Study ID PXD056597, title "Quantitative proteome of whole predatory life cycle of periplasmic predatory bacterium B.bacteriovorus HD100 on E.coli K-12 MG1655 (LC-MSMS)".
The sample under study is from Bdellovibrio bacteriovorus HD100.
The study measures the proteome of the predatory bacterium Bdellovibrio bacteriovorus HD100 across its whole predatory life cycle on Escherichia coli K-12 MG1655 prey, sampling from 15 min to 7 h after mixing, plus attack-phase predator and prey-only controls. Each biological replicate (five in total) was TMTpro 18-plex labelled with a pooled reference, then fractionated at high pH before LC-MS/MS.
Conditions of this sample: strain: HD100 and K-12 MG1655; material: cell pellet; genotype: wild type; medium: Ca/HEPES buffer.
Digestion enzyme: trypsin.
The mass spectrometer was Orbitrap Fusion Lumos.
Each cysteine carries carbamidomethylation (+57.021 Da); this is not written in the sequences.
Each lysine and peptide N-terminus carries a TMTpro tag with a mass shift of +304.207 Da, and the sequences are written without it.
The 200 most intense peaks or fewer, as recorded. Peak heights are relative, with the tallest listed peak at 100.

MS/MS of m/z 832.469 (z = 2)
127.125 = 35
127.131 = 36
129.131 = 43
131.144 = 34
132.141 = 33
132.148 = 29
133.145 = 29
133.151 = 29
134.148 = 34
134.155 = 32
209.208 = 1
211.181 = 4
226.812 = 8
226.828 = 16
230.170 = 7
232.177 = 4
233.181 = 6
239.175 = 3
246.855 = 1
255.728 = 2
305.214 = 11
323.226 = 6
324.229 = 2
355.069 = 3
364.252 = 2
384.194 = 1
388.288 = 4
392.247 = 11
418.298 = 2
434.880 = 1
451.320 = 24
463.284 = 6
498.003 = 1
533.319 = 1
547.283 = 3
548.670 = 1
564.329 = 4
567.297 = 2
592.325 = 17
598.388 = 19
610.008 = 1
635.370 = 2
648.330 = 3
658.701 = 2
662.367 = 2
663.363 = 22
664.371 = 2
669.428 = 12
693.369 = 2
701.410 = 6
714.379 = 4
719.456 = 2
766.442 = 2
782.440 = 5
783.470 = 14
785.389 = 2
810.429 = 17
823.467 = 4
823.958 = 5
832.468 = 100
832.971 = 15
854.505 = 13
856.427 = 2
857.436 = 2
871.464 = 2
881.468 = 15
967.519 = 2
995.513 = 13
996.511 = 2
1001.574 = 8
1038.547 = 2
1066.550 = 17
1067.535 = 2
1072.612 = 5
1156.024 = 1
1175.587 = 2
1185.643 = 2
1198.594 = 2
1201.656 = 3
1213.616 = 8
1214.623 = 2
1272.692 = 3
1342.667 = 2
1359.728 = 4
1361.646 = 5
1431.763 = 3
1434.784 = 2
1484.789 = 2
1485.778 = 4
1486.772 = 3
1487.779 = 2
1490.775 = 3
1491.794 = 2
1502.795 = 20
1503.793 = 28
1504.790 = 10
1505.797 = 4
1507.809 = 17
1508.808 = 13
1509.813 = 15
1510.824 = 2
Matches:
1. SAEAFANAFK (firm, 99%)
Elemental formula: C64[13C]14H120N14[15N]4O21; Monoisotopic mass: 1662.9227 Da; Taxon: Bdellovibrio bacteriovorus; Stretches of unproven order: none
Ion assignments:
832.47 precursor++
129.13 reporter ion
127.13 reporter ion
127.13 reporter ion
134.15 reporter ion
131.14 reporter ion
132.14 reporter ion
134.16 reporter ion
133.15 reporter ion
133.15 reporter ion
132.15 reporter ion
451.32 y1
663.36 b4
598.39 y2
592.33 b3
810.43 b5
1066.55 b8
832.97 precursor++ isotope
881.47 b6
783.47 y4
995.51 b7
854.51 y5
669.43 y3
392.25 b1
305.21 intact tag
1001.57 y6
1213.62 b9
463.28 b2
1072.61 y7
782.44 a5
823.96 precursor-NH3++
823.47 precursor-H2O++
564.33 a3
1272.69 y9
1201.66 y8
1214.62 b9 isotope
664.37 b4 isotope
635.37 a4
967.52 a7
766.44 y4-NH3
996.51 b7 isotope
364.25 a1